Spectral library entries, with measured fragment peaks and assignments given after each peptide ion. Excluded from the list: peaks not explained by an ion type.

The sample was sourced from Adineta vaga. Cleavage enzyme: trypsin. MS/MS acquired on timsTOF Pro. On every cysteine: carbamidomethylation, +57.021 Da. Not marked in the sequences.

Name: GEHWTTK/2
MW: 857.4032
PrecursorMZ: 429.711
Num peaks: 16
248.161 29 y2
306.116 23 b3-H2O
324.129 100 b3
349.207 32 y3
453.186 19 int. EHW
482.216 40 a4
510.207 36 b4
517.277 27 y4-H2O
518.256 15 y4-NH3
526.245 24 int. HWTT
535.289 68 y4
593.248 33 b5-H2O
611.259 45 b5
672.347 55 y5
694.302 34 b6-H2O
801.401 25 y6
Confidence: very strong, 98%

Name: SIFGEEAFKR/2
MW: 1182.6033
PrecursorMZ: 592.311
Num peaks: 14
381.199 1 y6-H2O++
390.207 3 y6++
450.285 5 y3
463.183 2 int. FGEE
521.320 10 y4
632.346 2 y5-H2O
650.364 19 y5
779.403 13 y6
836.427 68 y7
965.479 4 y8-H2O
966.467 4 y8-NH3
983.496 100 y8
1096.584 5 y9
1183.614 29 p
Confidence: very strong, 99%

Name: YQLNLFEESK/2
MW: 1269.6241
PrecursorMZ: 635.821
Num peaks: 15
275.101 12 b2-NH3
292.131 19 b2
363.186 9 y3
474.222 7 y4-H2O
492.233 15 y4
519.253 15 b4
632.345 7 b5
639.298 63 y5
752.381 24 y6
866.426 69 y7
962.495 5 y8-NH3
979.511 100 y8
1089.563 21 y9-H2O
1090.552 41 y9-NH3
1107.567 10 y9
Confidence: very strong, 99%

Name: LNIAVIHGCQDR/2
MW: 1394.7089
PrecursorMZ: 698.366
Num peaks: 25
228.135 10 b2
299.170 2 int. NIA
341.220 6 b3
384.261 2 a4
386.663 6 y6++
398.242 3 int. NIAV
412.258 12 b4
483.331 5 a5
494.300 2 b5-NH3
511.324 12 b5
578.238 4 y4
607.381 3 b6-NH3
624.404 3 b6
635.259 24 y5
641.826 6 y11++
733.479 2 a7
755.295 4 y6-NH3
761.469 6 b7
772.317 37 y6
868.377 2 y7-NH3
885.403 41 y7
984.470 21 y8
1055.504 26 y9
1168.593 7 y10
1395.726 100 p
Confidence: very strong, 99%

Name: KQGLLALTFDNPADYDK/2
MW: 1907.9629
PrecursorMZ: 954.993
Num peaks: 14
425.207 2 y3
427.270 2 b4
540.356 4 b5
611.387 2 b6
708.320 4 y6
724.471 7 b7
822.361 2 y7
825.521 2 b8
945.980 2 p-H2O++
972.590 1 b9
1087.618 1 b10
1185.499 2 y10
1369.634 2 y12
1908.974 100 p
Confidence: very strong, 99%